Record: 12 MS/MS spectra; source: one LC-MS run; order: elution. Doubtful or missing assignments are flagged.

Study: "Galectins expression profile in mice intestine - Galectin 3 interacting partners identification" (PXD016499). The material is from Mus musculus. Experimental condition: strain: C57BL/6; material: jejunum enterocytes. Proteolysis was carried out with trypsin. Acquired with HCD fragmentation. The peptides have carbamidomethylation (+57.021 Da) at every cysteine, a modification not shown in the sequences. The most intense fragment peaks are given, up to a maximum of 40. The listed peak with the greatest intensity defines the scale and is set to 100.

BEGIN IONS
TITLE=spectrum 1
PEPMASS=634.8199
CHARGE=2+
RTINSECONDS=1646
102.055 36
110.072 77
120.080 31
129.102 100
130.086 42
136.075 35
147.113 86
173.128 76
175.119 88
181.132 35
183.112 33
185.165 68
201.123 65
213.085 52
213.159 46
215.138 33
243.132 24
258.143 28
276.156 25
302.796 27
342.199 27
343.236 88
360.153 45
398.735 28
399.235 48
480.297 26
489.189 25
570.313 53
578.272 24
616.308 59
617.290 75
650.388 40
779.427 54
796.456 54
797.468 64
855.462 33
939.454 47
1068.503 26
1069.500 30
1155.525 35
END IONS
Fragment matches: y1 at 147.113, y3 at 343.236, y4 at 480.297, y6 at 650.388, y7 at 779.427, y8 at 939.454, y9 at 1068.503, y10 at 1155.525, y10++ at 578.272, b2 at 201.123, y1-H2O at 129.102, y1-NH3 at 130.086, b2-H2O at 183.112, a2 at 173.128, immonium E at 102.055, immonium H at 110.072, y9 isotope at 1069.500
Peptide: ISECEAVHPVK (confidence 0.99)

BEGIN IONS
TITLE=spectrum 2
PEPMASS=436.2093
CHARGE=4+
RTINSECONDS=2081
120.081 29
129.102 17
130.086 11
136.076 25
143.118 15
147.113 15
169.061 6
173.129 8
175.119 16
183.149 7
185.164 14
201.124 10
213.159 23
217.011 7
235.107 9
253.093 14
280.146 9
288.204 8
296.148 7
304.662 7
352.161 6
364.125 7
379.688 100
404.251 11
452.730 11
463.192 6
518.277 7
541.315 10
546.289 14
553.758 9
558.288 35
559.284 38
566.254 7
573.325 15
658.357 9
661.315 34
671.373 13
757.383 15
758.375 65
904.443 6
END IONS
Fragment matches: y1 at 147.113, y4 at 404.251, y5 at 541.315, y7 at 757.383, y8 at 904.443, y8++ at 452.730, y10++ at 553.758, y1-H2O at 129.102, y1-NH3 at 130.086, b2-NH3 at 169.061, immonium F at 120.081
Peptide: GQDHVVSDFSEHGSLK (confidence 0.90)

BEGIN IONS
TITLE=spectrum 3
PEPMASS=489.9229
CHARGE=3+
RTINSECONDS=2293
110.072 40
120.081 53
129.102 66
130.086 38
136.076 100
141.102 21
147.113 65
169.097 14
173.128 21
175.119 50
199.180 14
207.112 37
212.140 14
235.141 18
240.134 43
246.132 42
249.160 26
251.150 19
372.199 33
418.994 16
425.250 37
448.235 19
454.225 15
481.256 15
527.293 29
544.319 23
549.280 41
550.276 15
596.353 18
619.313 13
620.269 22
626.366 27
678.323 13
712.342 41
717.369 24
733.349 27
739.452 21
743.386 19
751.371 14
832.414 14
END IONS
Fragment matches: y1 at 175.119, y3 at 448.235, y4 at 549.280, y5 at 712.342, b2 at 169.097, a2 at 141.102, immonium H at 110.072, immonium Y at 136.076
Peptide: APHLHSLYTLCR (confidence 0.90)

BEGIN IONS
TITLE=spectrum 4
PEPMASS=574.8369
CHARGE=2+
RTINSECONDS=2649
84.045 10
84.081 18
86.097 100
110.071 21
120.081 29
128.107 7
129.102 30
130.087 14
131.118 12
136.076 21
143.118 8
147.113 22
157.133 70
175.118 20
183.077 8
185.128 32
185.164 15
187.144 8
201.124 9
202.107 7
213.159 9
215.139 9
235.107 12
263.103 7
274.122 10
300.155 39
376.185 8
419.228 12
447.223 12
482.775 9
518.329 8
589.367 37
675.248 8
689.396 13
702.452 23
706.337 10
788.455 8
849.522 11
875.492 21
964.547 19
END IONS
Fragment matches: y1 at 147.113, y5 at 518.329, y6 at 589.367, y7 at 702.452, y8 at 849.522, y9 at 964.547, y9++ at 482.775, b2 at 185.128, b3 at 300.155, b4 at 447.223, y1-H2O at 129.102, y1-NH3 at 130.087, a2 at 157.133, a4 at 419.228, internal-DF-CO at 235.107, internal-DF at 263.103, internal-LDF at 376.185, immonium K-NH3 at 84.081, immonium L/I at 86.097, immonium F at 120.081
Peptide: ALDFIASKGVK (confidence 0.99)

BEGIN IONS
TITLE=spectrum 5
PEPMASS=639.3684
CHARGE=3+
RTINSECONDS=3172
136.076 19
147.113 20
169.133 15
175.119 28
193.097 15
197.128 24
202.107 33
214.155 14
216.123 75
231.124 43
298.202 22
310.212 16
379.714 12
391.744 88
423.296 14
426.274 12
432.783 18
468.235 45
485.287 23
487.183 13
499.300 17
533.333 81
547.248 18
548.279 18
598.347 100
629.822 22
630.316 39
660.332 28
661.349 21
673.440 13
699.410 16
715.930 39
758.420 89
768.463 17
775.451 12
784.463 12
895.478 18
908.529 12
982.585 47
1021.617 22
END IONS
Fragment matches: y1 at 147.113, y5 at 548.279, y7 at 758.420, y7++ at 379.714, y8 at 895.478, y13++ at 715.930, y14++ at 784.463, b8 at 908.529, b9 at 1021.617, y14-H2O++ at 775.451, b4-H2O at 468.235, a2 at 193.097, internal-PVL at 310.212, internal-PVLL at 423.296, internal-PVLLLH at 673.440, immonium Y at 136.076
Peptide: GYKHPVLLLHPLGGWTK (confidence 0.90)

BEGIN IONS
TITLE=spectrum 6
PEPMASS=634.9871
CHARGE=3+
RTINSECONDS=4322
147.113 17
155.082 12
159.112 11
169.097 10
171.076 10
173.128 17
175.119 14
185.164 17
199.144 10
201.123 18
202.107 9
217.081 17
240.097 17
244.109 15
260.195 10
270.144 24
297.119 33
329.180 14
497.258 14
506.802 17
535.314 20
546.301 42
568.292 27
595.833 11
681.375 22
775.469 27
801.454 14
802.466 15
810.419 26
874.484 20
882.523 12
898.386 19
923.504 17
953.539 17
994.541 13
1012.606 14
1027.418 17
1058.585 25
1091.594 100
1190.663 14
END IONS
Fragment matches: y1 at 147.113, y9 at 953.539, b2 at 217.081
Peptide: TDEELSFQAGDLLHVTK (confidence 0.60)
Another precursor seems to contribute: ISSVQSIVPALEIANAHR, 3+, precursor 635.69. Ions: y1 at 175.119, b2 at 201.123, y4 at 497.258, y5 at 568.292, y6 at 681.375, y7 at 810.419, y8 at 923.504, y9 at 994.541, y10 at 1091.594, y11 at 1190.663

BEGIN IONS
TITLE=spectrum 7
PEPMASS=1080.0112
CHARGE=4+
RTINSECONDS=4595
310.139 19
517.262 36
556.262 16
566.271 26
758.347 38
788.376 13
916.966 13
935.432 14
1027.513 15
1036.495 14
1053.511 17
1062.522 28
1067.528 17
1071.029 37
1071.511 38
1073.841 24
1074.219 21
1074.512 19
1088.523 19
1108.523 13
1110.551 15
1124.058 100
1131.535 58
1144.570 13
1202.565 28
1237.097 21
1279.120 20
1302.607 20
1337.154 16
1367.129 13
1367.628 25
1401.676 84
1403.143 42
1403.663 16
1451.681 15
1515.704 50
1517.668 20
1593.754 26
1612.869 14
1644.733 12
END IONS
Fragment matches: y5 at 517.262, y8 at 788.376, y11 at 1131.535, y11++ at 566.271, y12 at 1202.565, y15 at 1515.704, y15++ at 758.347, y16 at 1644.733, y21++ at 1071.511, b19++ at 1088.523, b20++ at 1124.058, b22++ at 1237.097, b24++ at 1337.154, b25++ at 1401.676, b29++ at 1593.754, y11-CH4SO at 1067.528, b23-NH3++ at 1279.120, internal-PETVE at 556.262
Peptide: RDLESLRDYVQSQLQGSEAAPETVEPSEAPVM[Oxidation]AAEPTGDK (confidence 0.90)

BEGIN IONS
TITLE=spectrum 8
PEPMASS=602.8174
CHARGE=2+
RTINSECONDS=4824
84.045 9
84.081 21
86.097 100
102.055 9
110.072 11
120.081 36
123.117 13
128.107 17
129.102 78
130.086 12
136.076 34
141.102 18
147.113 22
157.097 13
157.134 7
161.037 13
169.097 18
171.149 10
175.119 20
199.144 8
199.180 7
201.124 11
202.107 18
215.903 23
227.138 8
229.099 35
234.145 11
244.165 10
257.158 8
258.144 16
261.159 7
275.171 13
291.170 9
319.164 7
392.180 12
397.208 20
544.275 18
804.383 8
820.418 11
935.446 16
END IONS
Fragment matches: y1 at 147.113, y2 at 234.145, y3 at 397.208, y4 at 544.275, y6 at 820.418, y7 at 935.446, b2 at 157.097, y1-NH3 at 130.086, a2 at 129.102, internal-IF at 261.159, internal-IDY at 392.180, immonium K-NH3 at 84.081, immonium L/I at 86.097, immonium F at 120.081, immonium Y at 136.076
Peptide: GVIDYIFYSK (confidence 0.99)

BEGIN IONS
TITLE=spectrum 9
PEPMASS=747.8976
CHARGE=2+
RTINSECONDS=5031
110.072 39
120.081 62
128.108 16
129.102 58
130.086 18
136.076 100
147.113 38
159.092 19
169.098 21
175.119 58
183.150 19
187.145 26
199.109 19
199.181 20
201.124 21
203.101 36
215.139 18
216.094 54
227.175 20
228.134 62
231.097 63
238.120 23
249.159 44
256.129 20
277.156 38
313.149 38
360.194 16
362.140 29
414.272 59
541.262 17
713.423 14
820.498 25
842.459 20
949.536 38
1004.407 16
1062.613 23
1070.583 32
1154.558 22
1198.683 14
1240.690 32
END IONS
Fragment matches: y1 at 147.113, y7 at 820.498, y8 at 949.536, y9 at 1062.613, b2 at 231.097, b3 at 362.140, y1-H2O at 129.102, y1-NH3 at 130.086, a2 at 203.101, immonium F at 120.081
Peptide: TEMALEATQLFLK (confidence 0.99)

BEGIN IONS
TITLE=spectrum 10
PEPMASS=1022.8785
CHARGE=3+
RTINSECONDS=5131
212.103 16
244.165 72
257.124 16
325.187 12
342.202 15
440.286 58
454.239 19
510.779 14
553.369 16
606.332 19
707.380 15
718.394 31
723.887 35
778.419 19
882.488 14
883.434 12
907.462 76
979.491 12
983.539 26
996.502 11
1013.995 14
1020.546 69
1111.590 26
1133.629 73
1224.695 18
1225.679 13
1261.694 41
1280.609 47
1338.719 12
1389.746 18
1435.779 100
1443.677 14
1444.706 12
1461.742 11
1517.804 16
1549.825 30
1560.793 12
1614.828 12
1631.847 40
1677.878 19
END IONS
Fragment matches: y2 at 244.165, y4 at 440.286, y5 at 553.369, y8 at 882.488, y9 at 983.539, y10 at 1111.590, y12 at 1338.719, y13 at 1435.779, y13++ at 718.394, y14 at 1549.825, y16 at 1677.878, b6 at 606.332, b7 at 707.380, b8 at 778.419, b9 at 907.462, b9++ at 454.239, b10 at 1020.546, b10++ at 510.779, b11 at 1133.629, b12 at 1261.694, b13 at 1389.746, b14++ at 723.887, b15 at 1517.804, b16 at 1631.847, b16-NH3 at 1614.828, internal-NP at 212.103, internal-QQ at 257.124, internal-PNL at 325.187
Peptide: HGLANLTAELLQQGANPNLQTEEALPVPK (confidence 0.99)

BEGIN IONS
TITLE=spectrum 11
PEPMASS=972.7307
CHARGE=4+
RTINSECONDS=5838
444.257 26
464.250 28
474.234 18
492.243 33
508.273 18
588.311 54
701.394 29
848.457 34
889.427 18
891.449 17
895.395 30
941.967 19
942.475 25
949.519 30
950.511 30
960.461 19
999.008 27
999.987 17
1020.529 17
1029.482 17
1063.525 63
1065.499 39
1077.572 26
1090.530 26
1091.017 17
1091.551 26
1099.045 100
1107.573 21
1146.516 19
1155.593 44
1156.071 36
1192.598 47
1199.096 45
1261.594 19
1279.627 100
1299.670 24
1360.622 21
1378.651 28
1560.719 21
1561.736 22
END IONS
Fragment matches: y4 at 508.273, y15++ at 891.449, y16++ at 941.967, y17++ at 999.008, y18++ at 1063.525, y19++ at 1099.045, y20++ at 1155.593, y21++ at 1199.096, b10 at 1065.499, b13 at 1378.651, y19-NH3++ at 1090.530, b9-H2O at 960.461, b13-H2O at 1360.622, b15-H2O at 1560.719, y16++ isotope at 942.475, b15-H2O isotope at 1561.736
Peptide: GIPFPVGM[Oxidation]YSPESLSLAENTSNVRDDDIFIVTYPK (confidence 0.90)

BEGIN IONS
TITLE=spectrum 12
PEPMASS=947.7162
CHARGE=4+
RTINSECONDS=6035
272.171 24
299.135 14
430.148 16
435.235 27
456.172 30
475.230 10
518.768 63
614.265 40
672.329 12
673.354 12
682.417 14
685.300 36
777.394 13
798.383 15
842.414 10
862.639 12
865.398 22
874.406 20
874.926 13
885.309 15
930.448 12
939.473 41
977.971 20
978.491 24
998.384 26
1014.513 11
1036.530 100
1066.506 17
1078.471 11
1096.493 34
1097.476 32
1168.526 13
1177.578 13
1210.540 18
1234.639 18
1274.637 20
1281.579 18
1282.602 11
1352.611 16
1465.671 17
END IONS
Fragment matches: y6 at 672.329, y8 at 842.414, y9 at 939.473, y10 at 1036.530, y10++ at 518.768, y14 at 1465.671, b6 at 682.417, internal-PSN at 299.135
Peptide: LVLNKNPVNYFAEVEQMAFDPSNMPPGIEPSPDK (confidence 0.60)